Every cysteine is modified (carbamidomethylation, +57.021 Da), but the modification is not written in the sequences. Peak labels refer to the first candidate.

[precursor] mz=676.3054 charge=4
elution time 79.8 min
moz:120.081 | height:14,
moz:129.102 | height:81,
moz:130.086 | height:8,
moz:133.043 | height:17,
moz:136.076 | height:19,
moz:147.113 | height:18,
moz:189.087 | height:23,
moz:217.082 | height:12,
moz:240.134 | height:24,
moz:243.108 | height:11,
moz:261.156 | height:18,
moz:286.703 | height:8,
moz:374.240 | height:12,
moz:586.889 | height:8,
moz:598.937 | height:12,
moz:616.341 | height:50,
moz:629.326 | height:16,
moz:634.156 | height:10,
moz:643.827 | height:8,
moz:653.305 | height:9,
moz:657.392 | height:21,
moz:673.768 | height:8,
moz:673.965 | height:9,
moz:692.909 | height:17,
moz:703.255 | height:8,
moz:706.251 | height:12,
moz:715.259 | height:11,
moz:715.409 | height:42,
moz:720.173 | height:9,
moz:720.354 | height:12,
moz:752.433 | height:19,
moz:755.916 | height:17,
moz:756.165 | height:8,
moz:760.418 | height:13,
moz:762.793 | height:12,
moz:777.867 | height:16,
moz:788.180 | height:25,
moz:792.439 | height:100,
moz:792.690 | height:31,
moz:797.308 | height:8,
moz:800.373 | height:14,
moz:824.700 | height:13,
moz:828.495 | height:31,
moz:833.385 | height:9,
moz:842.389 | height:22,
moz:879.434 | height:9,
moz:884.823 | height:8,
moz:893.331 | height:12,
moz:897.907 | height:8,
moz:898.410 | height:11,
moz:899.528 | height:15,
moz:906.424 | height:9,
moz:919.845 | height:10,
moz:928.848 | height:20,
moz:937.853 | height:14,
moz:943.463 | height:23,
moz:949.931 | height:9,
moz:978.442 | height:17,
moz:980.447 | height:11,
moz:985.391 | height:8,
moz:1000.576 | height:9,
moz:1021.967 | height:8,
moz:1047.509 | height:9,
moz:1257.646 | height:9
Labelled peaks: 147.113 (y1); 261.156 (y2); 374.240 (y3); 616.341 (y5); 715.409 (y6); 828.495 (y7); 899.528 (y8); 1000.576 (y9); 777.867 (y13^2); 842.389 (y14^2); 906.424 (y15^2); 949.931 (y16^2); 978.442 (y17^2); 1021.967 (y18^2); 715.259 (b13^2); 937.853 (b17^2); 129.102 (y1-18); 130.086 (y1-17); 833.385 (y14-18^2); 897.907 (y15-17^2); 240.134 (b2-18); 706.251 (b13-18^2); 762.793 (b14-18^2); 893.331 (b16-18^2); 928.848 (b17-18^2); 985.391 (b18-18^2); 133.043 (Imm-C(cam)); 898.410 (y15-17^2+i)
Best match: EKDGETSGSQEDQLCTALVNQLNK with a potassium ion in place of a proton (+37.956 Da) (unlocalised)
Confidence: 90%
Not ruled out: nothing close
Neutral mass: 2701.192 Da

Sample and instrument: Proteins were proteolysed with trypsin. Measured on Orbitrap Exploris 480 (HCD).